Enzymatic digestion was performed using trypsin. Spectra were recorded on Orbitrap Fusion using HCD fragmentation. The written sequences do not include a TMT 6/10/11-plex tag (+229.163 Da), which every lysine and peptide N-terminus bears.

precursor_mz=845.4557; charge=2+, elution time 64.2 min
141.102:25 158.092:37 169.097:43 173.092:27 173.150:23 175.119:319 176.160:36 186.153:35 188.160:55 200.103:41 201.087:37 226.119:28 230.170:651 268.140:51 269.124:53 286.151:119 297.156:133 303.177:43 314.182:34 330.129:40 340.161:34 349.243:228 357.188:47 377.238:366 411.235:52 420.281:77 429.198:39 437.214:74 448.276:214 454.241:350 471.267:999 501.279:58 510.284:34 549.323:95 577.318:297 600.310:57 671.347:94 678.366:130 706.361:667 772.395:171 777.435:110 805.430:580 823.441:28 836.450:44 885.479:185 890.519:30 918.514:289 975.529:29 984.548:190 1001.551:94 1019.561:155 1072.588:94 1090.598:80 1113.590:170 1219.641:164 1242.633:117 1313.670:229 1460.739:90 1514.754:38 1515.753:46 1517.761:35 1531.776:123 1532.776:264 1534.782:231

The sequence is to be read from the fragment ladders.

Precursor m/z = 845.4557, charge = 2+, neutral mass = 1688.897 Da.

y-ion series, C-terminus onward, starting at 19.018 (water plus a proton):
y1 175.119: +156.101 = R
y2 303.177: +128.058 = Q
y4 471.267: +168.090 = a gap (could be A + P, in either order)
y5 600.310: +129.043 = E
y6 671.347: +71.037 = A
y7 772.395: +101.048 = T
y8 885.479: +113.084 = L/I
y9 984.548: +99.069 = V
y10 1113.590: +129.042 = E
y11 1242.633: +129.043 = E
y12 1313.670: +71.037 = A
Last y ion to MH+: 376.23 = F with the terminal +229.16

From the N-terminus, the b series, with one proton (1.007) as its origin:
b1 377.238: +376.231 = F with the terminal +229.16
b2 448.276: +71.038 = A
b3 577.318: +129.042 = E
b4 706.361: +129.043 = E
b5 805.430: +99.069 = V
b6 918.514: +113.084 = L/I
b7 1019.561: +101.047 = T
b8 1090.598: +71.037 = A
b9 1219.641: +129.043 = E

These singly charged ions give only part of the sequence: FAEEVLTAE[168.090 Da]QR. Any L could be I.

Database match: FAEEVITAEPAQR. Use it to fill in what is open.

- PA: calculated 168.090, observed 168.090
Peptide mass: 1688.894 Da (calculated).

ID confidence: very strong, 99%
Peak assignments:
141.10,internal PA-CO
158.09,y1-NH3
169.10,internal PA
173.09,internal TA
175.12,y1
200.10,internal AQ
201.09,internal AE
230.17,intact tag
286.15,y2-NH3
297.16,internal PAQ
303.18,y2
330.13,internal AEE
349.24,a1
357.19,y3-NH3
377.24,b1
420.28,a2
429.20,internal AEEV
448.28,b2
454.24,y4-NH3
471.27,y4
549.32,a3
577.32,b3
600.31,y5
671.35,y6
678.37,a4
706.36,b4
772.40,y7
777.44,a5
805.43,b5
836.45,precursor-H2O++
885.48,y8
890.52,a6
918.51,b6
984.55,y9
1001.55,b7-H2O
1019.56,b7
1072.59,b8-H2O
1090.60,b8
1113.59,y10
1219.64,b9
1242.63,y11
1313.67,y12